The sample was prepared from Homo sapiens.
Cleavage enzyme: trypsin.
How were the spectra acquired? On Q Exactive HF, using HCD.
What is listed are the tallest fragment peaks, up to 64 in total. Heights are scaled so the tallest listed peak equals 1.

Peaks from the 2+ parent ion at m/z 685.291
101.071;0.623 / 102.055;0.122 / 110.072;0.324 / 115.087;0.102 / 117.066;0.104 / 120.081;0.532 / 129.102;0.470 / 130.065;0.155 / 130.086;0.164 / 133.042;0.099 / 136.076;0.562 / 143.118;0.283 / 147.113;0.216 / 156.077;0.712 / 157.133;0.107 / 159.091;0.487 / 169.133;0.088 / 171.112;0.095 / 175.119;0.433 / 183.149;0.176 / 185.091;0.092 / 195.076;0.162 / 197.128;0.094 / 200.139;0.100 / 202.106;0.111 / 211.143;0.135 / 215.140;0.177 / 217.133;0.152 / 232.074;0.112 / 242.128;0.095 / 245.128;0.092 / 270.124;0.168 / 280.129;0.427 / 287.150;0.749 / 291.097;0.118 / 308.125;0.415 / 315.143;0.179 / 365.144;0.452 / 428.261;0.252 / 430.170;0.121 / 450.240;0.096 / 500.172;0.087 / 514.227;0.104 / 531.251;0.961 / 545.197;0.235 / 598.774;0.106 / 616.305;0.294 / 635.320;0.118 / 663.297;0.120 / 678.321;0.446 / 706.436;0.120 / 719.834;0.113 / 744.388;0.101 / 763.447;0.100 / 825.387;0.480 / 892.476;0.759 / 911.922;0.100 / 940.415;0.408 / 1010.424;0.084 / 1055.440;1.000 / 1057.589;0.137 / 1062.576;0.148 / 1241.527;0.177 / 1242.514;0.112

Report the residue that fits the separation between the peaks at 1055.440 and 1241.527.
A residue mass of 186.079, that of tryptophan (W), matches the observed gap of 186.087.

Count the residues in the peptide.
11 residues.

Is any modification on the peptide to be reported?
Yes. Modification(s): carbamidomethylation on the N-terminus.

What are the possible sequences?
(cam)-AWDDFFPGSDR
Chance of being right: 85%
Close rivals: none of these 15%

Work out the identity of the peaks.
175.12	y1
531.25	y5
678.32	y6
825.39	y7
940.42	y8
1055.44	y9
1241.53	y10
315.14	b2
430.17	b3
545.20	b4
514.23	y5-NH3
101.07	a1
287.15	a2
217.13	internal FP-CO
245.13	internal FP
120.08	immonium F
159.09	immonium W

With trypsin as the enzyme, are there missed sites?
No missed cleavages.

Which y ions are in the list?
y1, y5, y6, y7, y8, y9 and y10.

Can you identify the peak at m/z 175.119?
The annotation at m/z 175.119 is y1, which stands for the last residue (R), charge 1+.